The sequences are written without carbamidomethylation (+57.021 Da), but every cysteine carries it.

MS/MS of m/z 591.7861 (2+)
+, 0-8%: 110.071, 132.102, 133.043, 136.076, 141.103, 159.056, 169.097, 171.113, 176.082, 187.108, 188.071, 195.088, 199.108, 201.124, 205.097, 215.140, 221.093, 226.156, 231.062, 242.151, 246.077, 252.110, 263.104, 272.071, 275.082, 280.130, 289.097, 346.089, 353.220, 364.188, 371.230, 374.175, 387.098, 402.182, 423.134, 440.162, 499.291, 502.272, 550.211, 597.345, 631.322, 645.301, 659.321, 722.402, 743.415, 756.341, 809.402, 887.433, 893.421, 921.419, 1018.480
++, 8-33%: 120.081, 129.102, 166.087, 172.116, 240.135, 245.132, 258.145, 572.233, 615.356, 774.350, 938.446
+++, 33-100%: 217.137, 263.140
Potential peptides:
#1 MIEKIQCNF (0.99)
Calculated mass: 1181.5573 Da | Precursor mass error: +0.3 ppm | Matched intensity: 54% | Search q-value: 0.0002 | Protein: Phosphatidate cytidylyltransferase, mitochondrial (Y71F9B.2, Q9N4G7) | Precursor neutral mass: 1181.558 Da | Specificity: one end was not made by the enzyme
Explained peaks: 217.137: a2; 120.081: F immonium; 240.135: int EK-18; 245.132: b2; 258.145: int EK; 938.446: y7; 166.087: y1; 615.356: b5; 374.175: b3; 597.345: b5-18; 242.151: int IQ; 263.104: y2-17; 275.082: int CN; 809.402: y6; 550.211: y4-18; 371.230: int IEK; 423.134: y3-17; 743.415: b6; 440.162: y3; 353.220: int IEK-18; 289.097: int QC; 499.291: int EKIQ; 280.130: y2; 502.272: b4; 921.419: y7-17; 402.182: int IQC; 133.043: C(cam) immonium

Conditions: The sample derives from Caenorhabditis elegans. Sample details: strain: syp-4::ha(ie29); gfp::cosa-1(meIs8); genotype: HA-tagged SYP-4, GFP-tagged COSA-1; material: meiotic nuclei from germline; time: young adult (48 hours after L1); medium: peptone-enriched nematode growth medium with E. coli OP50; treatment: bait: anti-HA antibody (SYP-4::HA); extract: anti-HA immunoprecipitation, in-gel digestion. The proteins were cleaved with chymotrypsin.